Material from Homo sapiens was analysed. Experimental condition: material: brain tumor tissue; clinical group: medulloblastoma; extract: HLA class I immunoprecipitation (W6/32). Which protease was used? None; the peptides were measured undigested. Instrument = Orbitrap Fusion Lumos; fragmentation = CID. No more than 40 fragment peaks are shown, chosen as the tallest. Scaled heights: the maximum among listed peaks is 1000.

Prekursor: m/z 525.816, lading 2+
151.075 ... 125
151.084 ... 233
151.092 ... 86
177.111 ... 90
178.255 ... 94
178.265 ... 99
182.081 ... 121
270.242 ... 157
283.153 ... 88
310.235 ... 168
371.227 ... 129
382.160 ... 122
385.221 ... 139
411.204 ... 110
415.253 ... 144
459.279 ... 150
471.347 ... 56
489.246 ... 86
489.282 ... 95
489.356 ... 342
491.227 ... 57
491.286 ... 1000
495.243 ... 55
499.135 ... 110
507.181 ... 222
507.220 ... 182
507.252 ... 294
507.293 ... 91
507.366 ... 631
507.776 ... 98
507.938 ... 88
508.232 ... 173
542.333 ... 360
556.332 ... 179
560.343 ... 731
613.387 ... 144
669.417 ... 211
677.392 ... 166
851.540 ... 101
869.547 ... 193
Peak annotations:
182.081	y1 +Y
491.286	y4 +PIV
677.392	y6 +SV
560.343	b5
869.547	b8 +PIV
542.333	b5-18
851.540	b8-18
Proposed peptide: LIFSVPIVY
Certainty: 0.90
Chemical formula: C54H83N9O12; Monoisotopic mass: 1049.6161 Da; Taxon: Homo sapiens